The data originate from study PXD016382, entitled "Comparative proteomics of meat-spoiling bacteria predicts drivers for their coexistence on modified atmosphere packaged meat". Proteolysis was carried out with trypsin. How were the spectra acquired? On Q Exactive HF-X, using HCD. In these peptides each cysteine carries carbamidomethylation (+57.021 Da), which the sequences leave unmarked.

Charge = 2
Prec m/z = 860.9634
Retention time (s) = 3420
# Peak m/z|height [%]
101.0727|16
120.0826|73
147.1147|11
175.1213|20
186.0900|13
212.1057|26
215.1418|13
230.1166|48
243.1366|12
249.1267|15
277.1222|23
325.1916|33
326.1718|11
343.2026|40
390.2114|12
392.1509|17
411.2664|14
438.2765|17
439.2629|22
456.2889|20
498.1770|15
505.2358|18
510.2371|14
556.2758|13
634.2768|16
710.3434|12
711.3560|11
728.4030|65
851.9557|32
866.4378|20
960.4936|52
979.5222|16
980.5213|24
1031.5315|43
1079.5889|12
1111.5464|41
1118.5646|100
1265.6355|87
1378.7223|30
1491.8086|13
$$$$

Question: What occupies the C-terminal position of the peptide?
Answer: Residue: arginine (R).

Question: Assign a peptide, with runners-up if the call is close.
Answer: QTLLFSATMPVEVER, high

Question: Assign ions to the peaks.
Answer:
* 101.07 = a1
* 120.08 = immonium F
* 175.12 = y1
* 212.11 = b2-H2O
* 215.14 = int TL
* 230.12 = b2
* 325.19 = b3-H2O
* 326.17 = b3-NH3
* 343.20 = b3
* 438.28 = b4-H2O
* 439.26 = b4-NH3
* 456.29 = b4
* 728.40 = y6
* 851.96 = p-H2O 2+
* 960.49 = y8
* 1031.53 = y9
* 1118.56 = y10
* 1265.64 = y11
* 1378.72 = y12
* 1491.81 = y13

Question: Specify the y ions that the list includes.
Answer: y1, y6, y8, y9, y10, y11, y12 and y13.

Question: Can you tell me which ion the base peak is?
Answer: The ion at m/z 1118.5646 is y10, corresponding to the last 10 residues (SATMPVEVER), charge 1+.

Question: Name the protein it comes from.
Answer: ATP-dependent RNA helicase DbpA (dbpA, A0AAW9K190, Carnobacterium maltaromaticum), residues 179 to 193.

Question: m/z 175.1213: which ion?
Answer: At m/z 175.1213 the ion is y1, which denotes the last residue (R), charge 1+.